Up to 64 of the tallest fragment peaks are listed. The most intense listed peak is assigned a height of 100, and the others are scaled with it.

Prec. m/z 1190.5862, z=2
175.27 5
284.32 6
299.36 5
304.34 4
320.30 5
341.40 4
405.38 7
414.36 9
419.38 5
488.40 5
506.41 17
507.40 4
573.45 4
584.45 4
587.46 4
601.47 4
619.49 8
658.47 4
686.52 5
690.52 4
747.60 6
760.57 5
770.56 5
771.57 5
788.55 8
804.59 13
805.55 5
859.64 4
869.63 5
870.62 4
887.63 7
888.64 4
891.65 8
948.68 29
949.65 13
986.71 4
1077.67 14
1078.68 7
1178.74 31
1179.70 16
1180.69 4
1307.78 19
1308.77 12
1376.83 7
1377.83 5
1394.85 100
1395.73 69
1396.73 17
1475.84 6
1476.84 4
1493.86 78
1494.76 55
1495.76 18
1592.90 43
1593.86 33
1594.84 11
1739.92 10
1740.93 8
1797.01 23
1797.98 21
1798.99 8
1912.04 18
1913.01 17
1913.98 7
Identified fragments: 175.27 = y1 | 284.32 = b3 | 304.34 = y2 | 341.40 = b4 | 405.38 = y3 | 488.40 = y4-18 | 506.41 = y4 | 507.40 = y4 iso1 | 584.45 = b6 | 601.47 = y5-18 | 619.49 = y5 | 690.52 = y6 | 760.57 = a8 | 770.56 = b8-18 | 788.55 = b8 | 804.59 = y8 | 805.55 = y8 iso1 | 859.64 = a9 | 869.63 = b9-18 | 887.63 = b9 | 888.64 = b9 iso1 | 891.65 = y9 | 948.68 = y10 | 949.65 = y10 iso1 | 986.71 = b10 | 1077.67 = y11 | 1078.68 = y11 iso1 | 1178.74 = y12 | 1179.70 = y12 iso1 | 1307.78 = y13 | 1308.77 = y13 iso1 | 1376.83 = y14-18 | 1394.85 = y14 | 1395.73 = y14 iso1 | 1475.84 = y15-18 | 1493.86 = y15 | 1494.76 = y15 iso1 | 1592.90 = y16 | 1593.86 = y16 iso1 | 1739.92 = y17 | 1740.93 = y17 iso1 | 1797.01 = y18 | 1797.98 = y18 iso1 | 1912.04 = y19 | 1913.01 = y19 iso1
Candidates:
* GILGQDGFVVSETEGSGGAITTER (0.99)
Mods: none; Matched intensity: 85%; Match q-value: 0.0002; Precursor neutral mass: 2379.158 Da

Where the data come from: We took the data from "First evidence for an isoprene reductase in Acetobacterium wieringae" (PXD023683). Pooled cell aggregates bead-beaten, 30 kDa filter washed, FASP with DTT/iodoacetamide and trypsin; nanoLC C18 30 min gradient, Orbitrap Fusion Lumos positive ESI data-dependent acquisition, label-free. Recorded for this sample: organism: enrichment culture (Acetobacterium wieringae and Comamonas sp.); material: cells; medium: H2/bicarbonate minimal medium; treatment: no isoprene; time: 10 days. Protease used: trypsin. Peptides were fragmented with HCD and the spectra were recorded on Orbitrap Fusion Lumos. MS2 resolution: low (0.5 m/z tolerance).